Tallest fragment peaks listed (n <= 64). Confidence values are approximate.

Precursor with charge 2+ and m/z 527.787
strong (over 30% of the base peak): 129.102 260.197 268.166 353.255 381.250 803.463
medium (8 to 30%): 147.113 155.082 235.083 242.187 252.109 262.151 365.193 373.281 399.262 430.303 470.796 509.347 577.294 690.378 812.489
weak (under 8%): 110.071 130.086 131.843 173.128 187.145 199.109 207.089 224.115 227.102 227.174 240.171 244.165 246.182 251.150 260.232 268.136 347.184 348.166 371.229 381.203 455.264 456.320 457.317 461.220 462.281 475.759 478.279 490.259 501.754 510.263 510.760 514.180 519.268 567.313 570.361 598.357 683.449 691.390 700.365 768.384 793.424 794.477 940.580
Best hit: NHLLSLDSR 99%
Modifications: none
Calculated monoisotopic mass: 1053.5567 Da
Matched intensity: 24%
From protein: NAD kinase (nadK, F0RD64)
Position in protein: 240-248
Neutral mass: 1053.559 Da
Order not shown by the fragments: N1-H2, L6-D7, S8-R9
Fragment assignments: y2 262.15 | y4 490.26 | y5 577.29 | y6 690.38 | y7 803.46 | b2 252.11 | b3 365.19 | b4 478.28 | b7 793.42 | b2-NH3 235.08 | b3-H2O 347.18 | b3-NH3 348.17 | a2 224.12 | p-NH3^2+ 519.27 | imm H 110.07
Probable co-eluting peptide: IKEINPLVK (2+, m/z 527.33): y1 147.11 | b2 242.19 | y2 246.18 | b3 371.23 | y4 456.32 | y5 570.36 | b5 598.36 | y6 683.45 | y7 812.49 | y8 940.58

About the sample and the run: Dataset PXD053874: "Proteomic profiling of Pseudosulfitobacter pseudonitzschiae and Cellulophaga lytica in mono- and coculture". The study covers Cellulophaga lytica and Pseudosulfitobacter pseudonitzschiae. Experimental condition: material: cells from agar colonies; medium: RMAR agar (1.2% agar). Digestion: trypsin. These are HCD spectra acquired on Orbitrap Exploris 480.